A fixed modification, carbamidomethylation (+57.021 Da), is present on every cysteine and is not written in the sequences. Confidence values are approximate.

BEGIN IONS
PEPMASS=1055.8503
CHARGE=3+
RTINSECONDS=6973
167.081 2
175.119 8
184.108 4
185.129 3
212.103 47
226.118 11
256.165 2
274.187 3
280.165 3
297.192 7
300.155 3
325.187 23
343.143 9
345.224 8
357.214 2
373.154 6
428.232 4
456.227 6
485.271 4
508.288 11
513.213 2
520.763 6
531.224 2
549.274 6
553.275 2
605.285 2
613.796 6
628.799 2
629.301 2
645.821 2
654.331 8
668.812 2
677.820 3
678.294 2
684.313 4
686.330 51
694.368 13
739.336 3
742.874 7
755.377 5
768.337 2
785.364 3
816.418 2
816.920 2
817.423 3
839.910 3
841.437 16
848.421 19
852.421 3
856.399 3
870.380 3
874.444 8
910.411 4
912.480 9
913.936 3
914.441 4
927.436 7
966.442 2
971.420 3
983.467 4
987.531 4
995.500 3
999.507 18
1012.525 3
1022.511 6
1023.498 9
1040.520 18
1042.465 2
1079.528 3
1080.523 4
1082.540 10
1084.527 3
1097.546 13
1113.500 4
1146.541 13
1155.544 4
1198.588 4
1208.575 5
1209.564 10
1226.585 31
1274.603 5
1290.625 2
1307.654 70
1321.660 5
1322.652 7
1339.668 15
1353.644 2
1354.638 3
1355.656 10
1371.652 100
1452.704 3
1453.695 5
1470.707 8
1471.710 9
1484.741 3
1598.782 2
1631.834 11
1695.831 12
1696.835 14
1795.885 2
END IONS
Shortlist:
1) IAATME[Dehydrated]NAQKGEIMPNIPQM[Oxidation]SAFWYAVR: possible, 50%
Ion assignments: y(1) (175.119), internal-PN-CO (184.108), b(2) (185.129), internal-PN (212.103), internal-PQ (226.118), b(3) (256.165), y(2) (274.187), internal-GEI (300.155), internal-PNI (325.187), internal-MPN (343.143), y(3) (345.224), b(4) (357.214), internal-PQM[Oxidation] (373.154), internal-IMPN (456.227), y(4) (508.288), b(10)++ (520.763), internal-PQM[Oxidation]SA (531.224), b(11)++ (549.274), b(12)-NH3++ (605.285), b(12)++ (613.796), y(10)-H2O++ (628.799), y(10)-H2O++ M+1 (629.301), y(11)-CH4SO++ (654.331), y(11)-NH3++ (677.820), internal-PQM[Oxidation]SAF (678.294), y(11)++ (686.330), y(5) (694.368), y(12)++ (742.874), y(14)-CH4SO++ (816.418), y(14)-CH4SO++ M+1 (816.920), y(14)-CH4SO++ M+2 (817.423), y(14)-NH3++ (839.910), y(6) (841.437), y(14)++ (848.421), y(7) (912.480), y(15)++ (913.936), y(15)++ M+1 (914.441), y(8) (999.507), a(10) (1012.525), b(10)-H2O (1022.511), b(10)-NH3 (1023.498), b(10) (1040.520), b(11)-H2O (1079.528), b(11)-NH3 (1080.523), y(9)-CH4SO (1082.540), b(11) (1097.546), y(9) (1146.541), a(12) (1198.588), b(12)-H2O (1208.575), b(12)-NH3 (1209.564), b(12) (1226.585), y(10) (1274.603), y(11)-CH4SO (1307.654), b(13)-H2O (1321.660), b(13)-NH3 (1322.652), b(13) (1339.668), y(11)-H2O (1353.644), y(11)-NH3 (1354.638), y(11) (1371.652), b(14)-H2O (1452.704), b(14)-NH3 (1453.695), b(14) (1470.707), b(14) M+1 (1471.710), y(12) (1484.741), y(13) (1598.782), y(14)-CH4SO (1631.834), y(14) (1695.831), y(14) M+1 (1696.835)

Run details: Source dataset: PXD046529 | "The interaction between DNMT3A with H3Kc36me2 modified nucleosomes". The sample comes from Homo sapiens. Sample details: material: recombinant DNMT3A1 (1-427) in complex with H3Kc36me2 nucleosomes; treatment: EDC/sulfo-NHS cross-linking; extract: gel bands above DNMT3A1 1-427, tryptic digest. The proteins were cleaved with trypsin. For these measurements the instrument was Orbitrap Fusion Lumos.